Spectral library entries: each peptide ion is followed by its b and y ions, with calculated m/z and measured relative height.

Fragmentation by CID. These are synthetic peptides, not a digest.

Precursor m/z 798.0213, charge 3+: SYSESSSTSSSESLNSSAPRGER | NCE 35
251.103 37 b2
259.146 4 y4++
304.162 12 y2
307.672 18 y5++
338.135 13 b3
343.191 16 y6++
361.183 2 y3
386.707 11 y7++
430.223 15 y8++
467.177 17 b4
487.244 18 y9++
517.284 2 y4
554.209 29 b5
587.302 42 y11++
614.337 31 y5
641.241 14 b6
651.823 35 y12++
685.374 24 y6
695.339 88 y13++
728.273 18 b7
738.856 153 y14++
772.406 25 y7
782.372 236 y15++
829.321 10 b8
832.895 189 y16++
859.438 11 y8
876.411 193 y17++
916.353 14 b9
919.927 420 y18++
963.443 626 y19++
973.481 2 y9
1003.385 11 b10
1016.440 3 b20++
1027.965 261 y20++
1044.951 2 b21++
1071.481 999 y21++
1086.565 11 y10
1090.417 11 b11
1109.473 17 b22++
1153.012 4 y22++
1173.597 4 y11
1219.460 14 b12
1302.640 1 y12
1306.492 7 b13
1419.576 6 b14
1533.619 2 b15
1620.651 1 b16
1778.720 1 b18

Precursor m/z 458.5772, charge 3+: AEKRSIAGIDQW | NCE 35
201.087 5 b2
205.097 123 y1
243.145 2 b4++
329.182 3 b3
333.156 6 y2
343.203 8 b6++
378.722 11 b7++
407.233 4 b8++
448.183 11 y3
463.775 45 b9++
485.283 13 b4
521.288 205 b10++
561.267 1 y4
572.315 2 b5
585.317 999 b11++
587.322 4 y10++
618.288 1 y5
685.399 1 b6
689.325 2 y6
756.436 1 b7
802.409 1 y7
813.458 1 b8
926.542 2 b9
1041.569 1 b10

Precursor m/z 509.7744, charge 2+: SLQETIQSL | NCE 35
201.123 184 b2
219.134 999 y2
329.182 283 b3
347.193 715 y3
458.225 379 b4
460.277 600 y4
559.272 638 b5
561.324 345 y5
672.356 743 b6
690.367 153 y6
800.415 686 b7
818.425 50 y7
887.447 308 b8
931.509 2 y8